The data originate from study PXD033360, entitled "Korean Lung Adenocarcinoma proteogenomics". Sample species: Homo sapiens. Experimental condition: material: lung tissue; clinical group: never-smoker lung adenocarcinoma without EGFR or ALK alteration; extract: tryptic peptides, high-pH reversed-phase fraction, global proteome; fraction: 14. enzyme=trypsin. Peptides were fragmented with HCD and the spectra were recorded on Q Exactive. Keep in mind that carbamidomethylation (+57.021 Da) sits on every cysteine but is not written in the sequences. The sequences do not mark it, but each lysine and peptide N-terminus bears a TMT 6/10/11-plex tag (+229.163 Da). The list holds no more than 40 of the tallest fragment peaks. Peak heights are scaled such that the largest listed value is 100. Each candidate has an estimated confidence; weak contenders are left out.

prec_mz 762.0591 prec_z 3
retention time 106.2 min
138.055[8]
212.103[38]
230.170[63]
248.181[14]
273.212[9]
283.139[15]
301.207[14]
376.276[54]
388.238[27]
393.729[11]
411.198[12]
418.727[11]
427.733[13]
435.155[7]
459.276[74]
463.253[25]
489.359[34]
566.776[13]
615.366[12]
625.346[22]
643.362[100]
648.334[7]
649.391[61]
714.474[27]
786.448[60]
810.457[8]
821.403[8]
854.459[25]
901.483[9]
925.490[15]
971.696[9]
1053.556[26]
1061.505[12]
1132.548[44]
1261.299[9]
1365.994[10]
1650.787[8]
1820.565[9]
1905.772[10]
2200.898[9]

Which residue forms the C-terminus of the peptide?
Lysine, written K.

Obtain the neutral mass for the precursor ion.
2283.155 Da, found by subtracting 1.00728 from the m/z and multiplying the difference by 3.

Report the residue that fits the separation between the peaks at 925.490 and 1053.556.
Between the peaks lies a gap of 128.066, matching glutamine (Q), for which the residue mass is 128.059.

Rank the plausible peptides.
ASAPSPNAQVACDHCLK (confidence 99%)

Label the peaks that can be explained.
PN internal (212.10) | tag ion (230.17) | a(1) (273.21) | PNA internal (283.14) | b(1) (301.21) | y(1) (376.28) | b(2) (388.24) | y(4)++ (393.73) | PNAQ internal (411.20) | b(3) (459.28) | y(2) (489.36) | y(7)++ (566.78) | a(5) (615.37) | b(5)-H2O (625.35) | b(5) (643.36) | y(3) (649.39) | y(4) (786.45) | y(12)++ (821.40) | b(7) (854.46) | y(5) (901.48) | b(8) (925.49) | b(9) (1053.56) | y(6) (1061.51) | y(7) (1132.55)